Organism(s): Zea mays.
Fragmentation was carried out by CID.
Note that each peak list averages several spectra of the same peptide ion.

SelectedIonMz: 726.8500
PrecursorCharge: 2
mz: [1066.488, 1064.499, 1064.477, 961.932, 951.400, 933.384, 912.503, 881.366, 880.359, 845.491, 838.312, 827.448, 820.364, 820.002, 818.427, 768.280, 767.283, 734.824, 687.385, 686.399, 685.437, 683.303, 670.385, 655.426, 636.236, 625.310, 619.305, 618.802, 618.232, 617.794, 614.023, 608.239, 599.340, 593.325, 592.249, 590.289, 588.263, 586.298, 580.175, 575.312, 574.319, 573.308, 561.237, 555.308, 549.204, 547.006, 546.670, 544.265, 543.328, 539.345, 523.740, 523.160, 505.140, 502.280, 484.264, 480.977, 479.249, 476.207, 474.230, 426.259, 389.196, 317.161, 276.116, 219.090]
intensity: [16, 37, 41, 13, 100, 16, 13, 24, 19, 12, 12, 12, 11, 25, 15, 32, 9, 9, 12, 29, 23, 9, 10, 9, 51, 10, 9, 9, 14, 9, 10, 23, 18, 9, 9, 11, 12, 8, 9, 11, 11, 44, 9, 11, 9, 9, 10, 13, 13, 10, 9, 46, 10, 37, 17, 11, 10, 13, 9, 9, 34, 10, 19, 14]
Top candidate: DYEDIMLALLGAE 99%
Share of listed intensity explained: 50% | Bond coverage: 8 of 12 | Residues the ladder does not order: D1-D4, A12-E13
Identified fragments: [(219.090, "y2"), (276.116, "y3"), (389.196, "y4"), (502.280, "y5"), (573.308, "y6"), (686.399, "y7"), (523.160, "b4"), (636.236, "b5"), (767.283, "b6"), (880.359, "b7"), (951.400, "b8"), (1064.499, "b9"), (484.264, "y5-H2O"), (555.308, "y6-H2O"), (912.503, "y9-H2O"), (505.140, "b4-H2O"), (618.232, "b5-H2O"), (933.384, "b8-H2O"), (608.239, "a5"), (574.319, "y6 M+1")]